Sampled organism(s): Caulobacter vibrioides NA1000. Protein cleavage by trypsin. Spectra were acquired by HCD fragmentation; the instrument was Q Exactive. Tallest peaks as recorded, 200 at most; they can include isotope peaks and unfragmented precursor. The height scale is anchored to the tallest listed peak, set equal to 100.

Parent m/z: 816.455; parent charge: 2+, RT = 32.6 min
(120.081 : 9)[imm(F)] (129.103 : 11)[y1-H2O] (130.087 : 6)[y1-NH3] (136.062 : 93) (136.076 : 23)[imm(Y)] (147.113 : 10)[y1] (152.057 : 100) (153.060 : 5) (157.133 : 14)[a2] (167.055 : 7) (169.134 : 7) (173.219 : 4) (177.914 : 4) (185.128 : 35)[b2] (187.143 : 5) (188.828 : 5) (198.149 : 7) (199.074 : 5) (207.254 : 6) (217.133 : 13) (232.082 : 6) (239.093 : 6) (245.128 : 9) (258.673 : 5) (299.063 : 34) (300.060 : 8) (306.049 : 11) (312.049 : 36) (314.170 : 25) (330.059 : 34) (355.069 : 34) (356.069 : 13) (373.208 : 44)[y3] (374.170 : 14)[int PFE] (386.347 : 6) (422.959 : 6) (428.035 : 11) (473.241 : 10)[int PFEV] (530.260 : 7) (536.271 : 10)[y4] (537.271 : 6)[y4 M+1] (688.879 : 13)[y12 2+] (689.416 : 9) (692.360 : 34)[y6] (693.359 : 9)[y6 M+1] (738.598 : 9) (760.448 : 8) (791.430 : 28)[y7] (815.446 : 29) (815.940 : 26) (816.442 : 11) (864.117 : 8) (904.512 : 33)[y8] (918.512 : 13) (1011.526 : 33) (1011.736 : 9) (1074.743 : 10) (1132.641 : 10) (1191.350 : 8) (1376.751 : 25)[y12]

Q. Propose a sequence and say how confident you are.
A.
- AIAPFEVLVGVYPEK, almost certain

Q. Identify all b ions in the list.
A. b2.

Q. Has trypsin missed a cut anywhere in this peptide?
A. Zero.

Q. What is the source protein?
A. Methylenetetrahydrofolate reductase (CCNA_02224, A0A0H3C9A8), residues 151 to 165.